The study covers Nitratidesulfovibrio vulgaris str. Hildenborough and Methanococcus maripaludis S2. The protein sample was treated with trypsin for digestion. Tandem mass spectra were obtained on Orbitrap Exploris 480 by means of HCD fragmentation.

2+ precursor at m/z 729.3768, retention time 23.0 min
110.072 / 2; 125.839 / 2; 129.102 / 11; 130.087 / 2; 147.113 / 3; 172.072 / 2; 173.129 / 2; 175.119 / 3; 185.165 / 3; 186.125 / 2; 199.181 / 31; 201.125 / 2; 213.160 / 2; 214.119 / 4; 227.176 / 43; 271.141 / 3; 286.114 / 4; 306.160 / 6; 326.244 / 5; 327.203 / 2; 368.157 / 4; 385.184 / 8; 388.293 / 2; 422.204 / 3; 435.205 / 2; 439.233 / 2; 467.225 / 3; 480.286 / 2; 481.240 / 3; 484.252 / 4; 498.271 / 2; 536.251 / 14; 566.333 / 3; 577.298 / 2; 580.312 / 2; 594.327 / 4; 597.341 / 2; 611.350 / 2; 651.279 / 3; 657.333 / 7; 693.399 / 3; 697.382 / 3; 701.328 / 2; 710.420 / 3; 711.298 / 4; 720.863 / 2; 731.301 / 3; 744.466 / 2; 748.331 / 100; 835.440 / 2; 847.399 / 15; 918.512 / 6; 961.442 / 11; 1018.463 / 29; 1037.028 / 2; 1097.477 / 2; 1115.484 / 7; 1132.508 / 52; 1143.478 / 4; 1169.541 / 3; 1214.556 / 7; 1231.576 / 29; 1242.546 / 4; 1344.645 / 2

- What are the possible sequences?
  #1 ILVNGNVPDTEMR | 99%

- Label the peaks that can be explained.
  y6 (748.33), y10 (1132.51), b2 (227.18), a2 (199.18), y11 (1231.58), y9 (1018.46), y7 (847.40), y4 (536.25), y8 (961.44), internal-VNGN (385.18), y11-NH3 (1214.56), y10-NH3 (1115.48), y2 (306.16), b3 (326.24), internal-VN (214.12), b6-NH3 (594.33), internal-NGN (286.11), y1 (175.12), b7 (710.42), y5 (651.28), y6-NH3 (731.30), internal-LV-CO (185.17), internal-VNG (271.14), b7-NH3 (693.40), internal-LVN (327.20), internal-NG (172.07), parent-NH3++ (720.86), b6 (611.35), b5-NH3 (480.29), internal-VN-CO (186.13), internal-LV (213.16), y3 (435.21)

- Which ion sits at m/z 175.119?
  The ion y1 accounts for m/z 175.119: the last residue (R), charge 1+.

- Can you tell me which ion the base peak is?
  The peak at m/z 748.331 is y6: the last 6 residues (PDTEMR), charge 1+.